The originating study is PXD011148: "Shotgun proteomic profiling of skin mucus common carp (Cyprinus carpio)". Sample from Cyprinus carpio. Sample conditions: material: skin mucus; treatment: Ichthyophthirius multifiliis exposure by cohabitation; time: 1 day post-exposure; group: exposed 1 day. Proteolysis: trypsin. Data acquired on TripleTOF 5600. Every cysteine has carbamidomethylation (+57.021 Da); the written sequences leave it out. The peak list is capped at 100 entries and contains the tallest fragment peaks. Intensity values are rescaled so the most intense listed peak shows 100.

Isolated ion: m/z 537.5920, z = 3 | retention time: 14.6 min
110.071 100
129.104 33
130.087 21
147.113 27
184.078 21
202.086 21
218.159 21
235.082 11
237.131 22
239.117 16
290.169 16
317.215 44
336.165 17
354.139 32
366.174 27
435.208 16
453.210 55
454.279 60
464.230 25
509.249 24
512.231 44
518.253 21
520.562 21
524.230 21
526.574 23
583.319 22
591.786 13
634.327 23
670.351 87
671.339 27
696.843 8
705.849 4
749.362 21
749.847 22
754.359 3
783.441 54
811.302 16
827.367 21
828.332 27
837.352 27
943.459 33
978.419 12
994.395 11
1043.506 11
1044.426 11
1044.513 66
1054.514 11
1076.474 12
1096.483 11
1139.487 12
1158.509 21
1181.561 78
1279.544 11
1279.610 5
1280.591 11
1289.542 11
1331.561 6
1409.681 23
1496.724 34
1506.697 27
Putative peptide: NSDIHTCISEHVAK
P(correct): 0.99
Modifications: only the fixed ones | Molecular formula: C66H107N21O24S | Error: +1.4 ppm | Share of listed intensity explained: 58% | Bonds covered: 11 of 13 | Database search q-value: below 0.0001
Marked peaks:
110.071,immonium H
130.087,y1-NH3
147.113,y1
202.086,b2
317.215,y3
354.139,int. SEH
366.174,int. DIH
453.210,int. SDIH
454.279,y4
512.231,int. IHTC
583.319,y5
670.351,y6
696.843,y12-NH3++
783.441,y7
811.302,b7-NH3
828.332,b7
943.459,y8
1044.513,y9
1139.487,b10-H2O
1181.561,y10
1409.681,y12
1496.724,y13